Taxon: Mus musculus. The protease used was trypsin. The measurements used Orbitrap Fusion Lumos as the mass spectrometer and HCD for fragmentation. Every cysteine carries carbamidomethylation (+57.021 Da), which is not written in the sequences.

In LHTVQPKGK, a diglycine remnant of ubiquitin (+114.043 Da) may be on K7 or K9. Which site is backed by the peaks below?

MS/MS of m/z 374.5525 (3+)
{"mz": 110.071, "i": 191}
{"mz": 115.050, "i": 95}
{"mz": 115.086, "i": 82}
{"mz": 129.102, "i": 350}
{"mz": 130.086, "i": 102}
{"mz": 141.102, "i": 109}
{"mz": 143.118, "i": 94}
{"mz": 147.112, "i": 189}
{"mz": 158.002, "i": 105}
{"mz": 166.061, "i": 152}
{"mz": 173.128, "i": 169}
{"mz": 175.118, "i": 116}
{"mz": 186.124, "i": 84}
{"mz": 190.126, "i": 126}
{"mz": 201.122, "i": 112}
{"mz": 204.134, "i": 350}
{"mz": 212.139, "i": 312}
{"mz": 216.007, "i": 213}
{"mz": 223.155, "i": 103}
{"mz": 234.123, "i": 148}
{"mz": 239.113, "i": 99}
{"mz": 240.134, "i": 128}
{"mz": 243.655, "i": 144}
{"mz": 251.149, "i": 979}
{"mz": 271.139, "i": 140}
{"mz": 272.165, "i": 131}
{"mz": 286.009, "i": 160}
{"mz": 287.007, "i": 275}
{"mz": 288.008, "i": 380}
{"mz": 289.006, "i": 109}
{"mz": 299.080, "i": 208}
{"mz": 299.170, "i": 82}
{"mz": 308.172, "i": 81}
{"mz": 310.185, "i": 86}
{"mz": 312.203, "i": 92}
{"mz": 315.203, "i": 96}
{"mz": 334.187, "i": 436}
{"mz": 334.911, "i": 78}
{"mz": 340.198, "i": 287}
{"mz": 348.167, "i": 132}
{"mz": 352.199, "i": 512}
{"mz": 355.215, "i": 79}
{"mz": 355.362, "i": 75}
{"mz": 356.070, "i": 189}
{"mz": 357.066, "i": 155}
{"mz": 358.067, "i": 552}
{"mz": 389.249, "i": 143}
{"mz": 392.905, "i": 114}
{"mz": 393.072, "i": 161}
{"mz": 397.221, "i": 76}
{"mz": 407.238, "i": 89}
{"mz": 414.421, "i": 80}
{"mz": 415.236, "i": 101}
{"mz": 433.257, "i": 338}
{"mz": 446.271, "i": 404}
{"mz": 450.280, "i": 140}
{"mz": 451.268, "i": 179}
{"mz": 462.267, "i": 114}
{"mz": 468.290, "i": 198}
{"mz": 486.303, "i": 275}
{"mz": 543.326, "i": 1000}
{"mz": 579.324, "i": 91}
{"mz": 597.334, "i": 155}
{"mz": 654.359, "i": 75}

The assignment to K7 agrees with y1+ at 147.112 and y2+ at 204.134, while the assignment to K9 does not. So it is K7: LHTVQPK(gg)GK.

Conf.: very strong, 99%
Interpreted peaks:
y1+	147.112
y2+	204.134
y3+	446.271
y4+	543.326
y4++	272.165
b2+	251.149
b3+	352.199
b4+	451.268
b5+	579.324
y1-H2O+	129.102
y1-NH3+	130.086
y2-H2O+	186.124
y5-NH3+	654.359
b3-H2O+	334.187
b4-H2O+	433.257
a2+	223.155
internal-TV-CO	173.128
internal-TV	201.122
internal-HT	239.113
internal-PK(gg)-CO	312.203
internal-PK(gg)	340.198
internal-PK(gg)G	397.221
H immonium	110.071